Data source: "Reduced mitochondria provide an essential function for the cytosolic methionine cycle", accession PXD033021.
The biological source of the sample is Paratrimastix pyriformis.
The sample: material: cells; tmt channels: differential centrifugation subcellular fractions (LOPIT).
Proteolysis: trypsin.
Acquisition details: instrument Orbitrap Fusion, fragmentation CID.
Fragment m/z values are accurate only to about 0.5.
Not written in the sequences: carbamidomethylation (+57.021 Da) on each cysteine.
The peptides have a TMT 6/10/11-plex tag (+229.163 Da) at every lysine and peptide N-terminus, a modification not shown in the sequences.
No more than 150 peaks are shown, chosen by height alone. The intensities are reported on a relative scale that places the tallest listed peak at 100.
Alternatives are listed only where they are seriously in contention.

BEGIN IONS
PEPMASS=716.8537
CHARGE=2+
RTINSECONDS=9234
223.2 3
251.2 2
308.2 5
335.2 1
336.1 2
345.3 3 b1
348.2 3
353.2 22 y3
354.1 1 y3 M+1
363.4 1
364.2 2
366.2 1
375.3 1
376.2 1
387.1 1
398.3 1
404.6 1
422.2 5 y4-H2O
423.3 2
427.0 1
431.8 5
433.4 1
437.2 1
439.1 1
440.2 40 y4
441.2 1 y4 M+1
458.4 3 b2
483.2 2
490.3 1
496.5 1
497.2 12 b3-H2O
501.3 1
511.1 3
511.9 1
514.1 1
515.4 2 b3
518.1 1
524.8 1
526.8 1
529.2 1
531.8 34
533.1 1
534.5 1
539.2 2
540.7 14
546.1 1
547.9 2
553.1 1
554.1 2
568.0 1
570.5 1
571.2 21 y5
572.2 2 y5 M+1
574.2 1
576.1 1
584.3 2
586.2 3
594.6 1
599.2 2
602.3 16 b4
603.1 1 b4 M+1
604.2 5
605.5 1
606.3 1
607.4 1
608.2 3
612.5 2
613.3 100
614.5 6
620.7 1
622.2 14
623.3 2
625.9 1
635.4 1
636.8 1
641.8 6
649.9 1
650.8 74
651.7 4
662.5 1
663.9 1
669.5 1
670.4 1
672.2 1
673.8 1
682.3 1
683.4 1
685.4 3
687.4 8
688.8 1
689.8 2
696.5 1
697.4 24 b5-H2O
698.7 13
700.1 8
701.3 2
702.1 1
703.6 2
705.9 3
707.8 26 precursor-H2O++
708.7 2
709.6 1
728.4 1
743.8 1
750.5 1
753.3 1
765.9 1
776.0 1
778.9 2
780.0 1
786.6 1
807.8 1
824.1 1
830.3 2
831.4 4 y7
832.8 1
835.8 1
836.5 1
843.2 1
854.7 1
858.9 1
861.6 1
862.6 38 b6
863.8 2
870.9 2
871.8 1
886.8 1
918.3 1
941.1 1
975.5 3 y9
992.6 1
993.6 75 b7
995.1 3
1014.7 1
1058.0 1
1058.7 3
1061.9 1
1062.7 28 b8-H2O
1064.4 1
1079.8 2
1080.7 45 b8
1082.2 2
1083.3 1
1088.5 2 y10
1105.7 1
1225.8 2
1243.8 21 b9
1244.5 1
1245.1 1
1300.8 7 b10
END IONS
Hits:
1. DLGSIFMSYGN (0.99)
Calculated mass: 1431.6907 Da | Precursor mass error: +1.5 ppm | Matched intensity: 48% | Bonds covered: 9 of 10 | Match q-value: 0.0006 | Precursor neutral mass: 1431.693 Da | Cleavage: one end was not made by the enzyme | Order taken from the database: I5-F6